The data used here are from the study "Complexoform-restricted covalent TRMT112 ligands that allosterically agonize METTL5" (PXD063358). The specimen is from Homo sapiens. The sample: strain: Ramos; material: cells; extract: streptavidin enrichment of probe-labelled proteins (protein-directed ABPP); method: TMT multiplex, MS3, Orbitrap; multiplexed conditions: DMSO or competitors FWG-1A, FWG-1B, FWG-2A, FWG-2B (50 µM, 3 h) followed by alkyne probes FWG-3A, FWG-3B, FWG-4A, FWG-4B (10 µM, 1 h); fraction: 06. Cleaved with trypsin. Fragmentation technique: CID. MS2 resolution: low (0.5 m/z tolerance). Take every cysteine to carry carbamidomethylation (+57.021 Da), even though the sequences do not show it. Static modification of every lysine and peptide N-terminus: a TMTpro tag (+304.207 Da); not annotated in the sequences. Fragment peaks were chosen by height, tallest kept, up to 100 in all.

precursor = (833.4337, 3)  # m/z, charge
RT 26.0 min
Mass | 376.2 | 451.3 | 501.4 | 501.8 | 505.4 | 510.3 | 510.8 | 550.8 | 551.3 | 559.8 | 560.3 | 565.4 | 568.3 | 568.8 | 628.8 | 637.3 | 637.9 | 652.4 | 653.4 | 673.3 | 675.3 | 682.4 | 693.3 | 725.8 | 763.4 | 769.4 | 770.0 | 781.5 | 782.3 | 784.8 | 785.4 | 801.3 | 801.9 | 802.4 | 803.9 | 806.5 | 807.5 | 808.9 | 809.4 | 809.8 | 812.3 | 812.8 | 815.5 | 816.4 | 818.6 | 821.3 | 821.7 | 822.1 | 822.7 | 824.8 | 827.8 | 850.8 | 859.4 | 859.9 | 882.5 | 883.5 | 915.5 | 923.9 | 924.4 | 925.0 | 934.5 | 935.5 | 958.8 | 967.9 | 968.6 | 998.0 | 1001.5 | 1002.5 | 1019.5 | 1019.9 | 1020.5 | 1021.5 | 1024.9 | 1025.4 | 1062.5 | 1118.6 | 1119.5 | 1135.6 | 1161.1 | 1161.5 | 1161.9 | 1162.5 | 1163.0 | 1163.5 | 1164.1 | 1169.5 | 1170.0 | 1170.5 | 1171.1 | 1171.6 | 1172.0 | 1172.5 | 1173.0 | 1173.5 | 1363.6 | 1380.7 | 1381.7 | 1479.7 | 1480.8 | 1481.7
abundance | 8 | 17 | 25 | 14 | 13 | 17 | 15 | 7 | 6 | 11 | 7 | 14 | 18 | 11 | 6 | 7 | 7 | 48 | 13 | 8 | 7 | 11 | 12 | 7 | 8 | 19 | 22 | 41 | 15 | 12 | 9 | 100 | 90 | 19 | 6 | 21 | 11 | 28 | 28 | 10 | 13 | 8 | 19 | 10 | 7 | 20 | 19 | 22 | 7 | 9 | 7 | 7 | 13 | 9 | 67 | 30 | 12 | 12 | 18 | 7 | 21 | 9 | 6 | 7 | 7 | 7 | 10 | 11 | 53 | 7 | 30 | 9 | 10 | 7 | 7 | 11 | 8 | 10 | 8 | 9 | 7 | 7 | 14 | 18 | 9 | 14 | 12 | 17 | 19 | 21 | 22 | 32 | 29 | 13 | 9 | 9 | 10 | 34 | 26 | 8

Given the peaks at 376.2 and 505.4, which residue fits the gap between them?
Observed 129.2, residue mass 129.0, matched to glutamate (E).

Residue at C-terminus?
Lysine, K.

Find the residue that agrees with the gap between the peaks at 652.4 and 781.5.
The residue mass of glutamate (E) is 129.0, which matches the gap of 129.1.

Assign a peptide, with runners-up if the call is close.
  AESTLQNSSSAVHTESNK [near certain, 99%]

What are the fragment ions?
451.3 → y1
565.4 → y2
652.4 → y3
781.5 → y4
882.5 → y5
1019.5 → y6
510.3 → y6++
725.8 → y11++
998.0 → y16++
376.2 → b1
505.4 → b2
693.3 → b4
806.5 → b5
934.5 → b6
1135.6 → b8
1380.7 → b11
1479.7 → b12
808.9 → b13++
859.4 → b14++
924.4 → b15++
763.4 → y4-H2O
1002.5 → y6-NH3
675.3 → b4-H2O
1118.6 → y7 or b8-NH3
653.4 → y3 isotope
782.3 → y4 isotope
807.5 → b5 isotope
883.5 → y5 isotope
935.5 → b6 isotope
1480.8 → b12 isotope

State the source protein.
WD repeat-containing protein 76 (WDR76, Q9H967), residues 105 to 122.

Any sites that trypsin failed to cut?
Missed cleavages: none.

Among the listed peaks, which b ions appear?
b1, b2, b4, b5, b6, b8, b11, b12, b13, b14 and b15.